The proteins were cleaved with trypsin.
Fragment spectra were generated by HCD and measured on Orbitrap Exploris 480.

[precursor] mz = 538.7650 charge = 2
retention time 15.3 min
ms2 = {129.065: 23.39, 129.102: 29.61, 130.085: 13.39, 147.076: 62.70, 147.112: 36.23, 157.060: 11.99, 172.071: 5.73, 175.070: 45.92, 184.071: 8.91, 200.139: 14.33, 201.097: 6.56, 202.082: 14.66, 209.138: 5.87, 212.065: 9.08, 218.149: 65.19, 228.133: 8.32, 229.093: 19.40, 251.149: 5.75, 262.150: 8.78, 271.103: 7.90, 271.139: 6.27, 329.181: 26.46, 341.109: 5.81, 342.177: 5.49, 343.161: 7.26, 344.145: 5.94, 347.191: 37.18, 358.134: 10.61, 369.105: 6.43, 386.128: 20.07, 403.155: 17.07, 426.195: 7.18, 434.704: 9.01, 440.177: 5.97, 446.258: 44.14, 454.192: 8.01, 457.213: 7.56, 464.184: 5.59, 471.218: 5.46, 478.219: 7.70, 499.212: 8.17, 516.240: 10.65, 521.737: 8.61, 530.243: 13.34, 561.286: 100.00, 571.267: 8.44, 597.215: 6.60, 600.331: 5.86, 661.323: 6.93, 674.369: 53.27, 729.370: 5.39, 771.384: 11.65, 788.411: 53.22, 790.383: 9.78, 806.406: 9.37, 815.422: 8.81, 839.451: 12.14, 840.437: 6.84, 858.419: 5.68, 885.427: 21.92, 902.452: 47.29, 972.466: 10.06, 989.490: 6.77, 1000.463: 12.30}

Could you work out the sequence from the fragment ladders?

For the precursor at m/z 538.7650 in charge state 2+, the neutral mass is 1075.515 Da.

y series, read from the C-terminus, beginning at water plus a proton (19.018):
y1 147.112: +128.094 = K
y2 218.149: +71.037 = A
y3 347.191: +129.042 = E
y4 446.258: +99.067 = V
y5 561.286: +115.028 = D
y6 674.369: +113.083 = L/I
y7 788.411: +114.042 = N
y8 902.452: +114.041 = N
y9 989.490: +87.038 = S
Subtracting the last y ion from MH+: 87.03 = S

Here is the b series, read from the N-terminus and starting from a proton (1.007):
b2 175.070: +174.063 = possibly S + S
b4 403.155: +228.085 = a mass that would fit M + P, or N + N
b5 516.240: +113.085 = L/I

Peptide match SSNNLDVEAK; calc. mass 1075.515 Da. These steps cannot tell L from I.

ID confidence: almost certain, 99%
Annotation: 561.29 y5, 218.15 y2, 147.08 a2, 674.37 y6, 788.41 y7, 902.45 y8, 175.07 b2, 446.26 y4, 347.19 y3, 147.11 y1, 129.10 y1-H2O, 329.18 y3-H2O, 885.43 y8-NH3, 386.13 b4-NH3, 229.09 internal NN, 403.16 b4, 202.08 internal SN, 200.14 y2-H2O, 130.09 y1-NH3, 530.24 precursor-NH3^2, 157.06 b2-H2O, 771.38 y7-NH3, 516.24 b5, 972.47 y9-NH3, 184.07 internal SN-H2O, 228.13 internal NL, 499.21 b5-NH3, 271.10 b3-H2O, 343.16 internal NLD, 989.49 y9, 201.10 internal NN-CO, 344.15 internal DVE, 342.18 internal NNL